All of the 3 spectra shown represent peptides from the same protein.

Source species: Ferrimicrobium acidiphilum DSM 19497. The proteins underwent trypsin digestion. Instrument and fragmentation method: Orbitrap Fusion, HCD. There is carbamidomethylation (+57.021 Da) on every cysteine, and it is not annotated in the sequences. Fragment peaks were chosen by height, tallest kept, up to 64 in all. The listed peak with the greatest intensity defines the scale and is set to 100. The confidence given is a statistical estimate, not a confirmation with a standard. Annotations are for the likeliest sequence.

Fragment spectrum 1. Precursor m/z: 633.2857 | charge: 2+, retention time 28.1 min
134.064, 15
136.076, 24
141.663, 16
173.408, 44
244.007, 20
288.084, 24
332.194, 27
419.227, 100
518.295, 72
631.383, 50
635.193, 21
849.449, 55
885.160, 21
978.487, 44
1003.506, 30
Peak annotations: 332.194 y3 | 419.227 y4 | 518.295 y5 | 631.383 y6 | 849.449 y7 | 978.487 y8 | 288.084 b3 | 635.193 b5
ID: DGDEW(+31.99)IVSGQK
Confidence in the match: highly likely, 90%

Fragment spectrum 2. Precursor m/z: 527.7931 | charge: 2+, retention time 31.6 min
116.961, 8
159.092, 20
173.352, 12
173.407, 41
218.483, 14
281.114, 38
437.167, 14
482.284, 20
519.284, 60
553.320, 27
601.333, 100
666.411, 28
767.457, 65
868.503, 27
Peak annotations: 482.284 y4 | 553.320 y5 | 666.411 y6 | 767.457 y7 | 868.503 y8 | 519.284 precursor-NH3++ | 159.092 immonium W
ID: WTTLAHVAR
Confidence in the match: almost certain, 99%

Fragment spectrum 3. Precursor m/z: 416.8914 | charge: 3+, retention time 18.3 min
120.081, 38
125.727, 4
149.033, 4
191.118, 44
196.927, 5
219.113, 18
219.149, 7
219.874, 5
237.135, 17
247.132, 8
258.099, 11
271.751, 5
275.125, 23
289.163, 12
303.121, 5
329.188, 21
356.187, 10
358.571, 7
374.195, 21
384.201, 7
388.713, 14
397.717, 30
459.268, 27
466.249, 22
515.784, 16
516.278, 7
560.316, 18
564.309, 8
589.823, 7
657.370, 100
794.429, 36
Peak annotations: 289.163 y3 | 459.268 y5 | 560.316 y6 | 657.370 y7 | 329.188 y7++ | 794.429 y8 | 397.717 y8++ | 466.249 y9++ | 515.784 y10++ | 219.113 b2 | 388.713 y8-H2O++ | 191.118 a2 | 237.135 internal VH | 247.132 internal HH-CO | 275.125 internal HH | 374.195 internal VHH | 384.201 internal FVH | 120.081 immonium F
ID: AFVHHPTGLGGR
Confidence in the match: almost certain, 99%

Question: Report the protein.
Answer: Acyl-CoA dehydrogenase (acdA2, A0A0D8FYM8).

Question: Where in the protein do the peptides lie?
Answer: AFVHHPTGLGGR (39-50), DGDEWIVSGQK (133-143), WTTLAHVAR (145-153).

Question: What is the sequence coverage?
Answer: They cover 8% of the protein, 32 of its 396 residues.